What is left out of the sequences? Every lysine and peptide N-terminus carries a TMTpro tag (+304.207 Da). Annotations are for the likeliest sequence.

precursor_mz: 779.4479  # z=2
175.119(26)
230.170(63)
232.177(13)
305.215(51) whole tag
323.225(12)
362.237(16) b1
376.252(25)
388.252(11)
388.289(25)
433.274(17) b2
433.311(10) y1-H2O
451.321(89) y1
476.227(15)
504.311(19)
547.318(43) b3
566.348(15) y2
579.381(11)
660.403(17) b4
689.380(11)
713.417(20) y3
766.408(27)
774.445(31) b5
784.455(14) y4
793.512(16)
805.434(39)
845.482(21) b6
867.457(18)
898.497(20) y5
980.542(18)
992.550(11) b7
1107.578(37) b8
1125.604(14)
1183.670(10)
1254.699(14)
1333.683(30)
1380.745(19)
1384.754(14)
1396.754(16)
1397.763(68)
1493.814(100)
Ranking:
* GANINAFDK (0.99)
Explained intensity: 40% | Measured neutral mass: 1556.881 Da

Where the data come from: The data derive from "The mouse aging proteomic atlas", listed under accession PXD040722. Taxonomy: Mus musculus. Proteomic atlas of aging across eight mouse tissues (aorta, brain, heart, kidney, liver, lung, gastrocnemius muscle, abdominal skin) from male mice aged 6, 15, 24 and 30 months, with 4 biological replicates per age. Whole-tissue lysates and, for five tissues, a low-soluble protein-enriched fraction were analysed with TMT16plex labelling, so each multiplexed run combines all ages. Experimental condition: strain: C57BL/6J; genotype: wild type; mixed in run: ages 6, 15, 24 and 30 months. Digestion was done with trypsin. Mass spectrometer used: Orbitrap Fusion Lumos.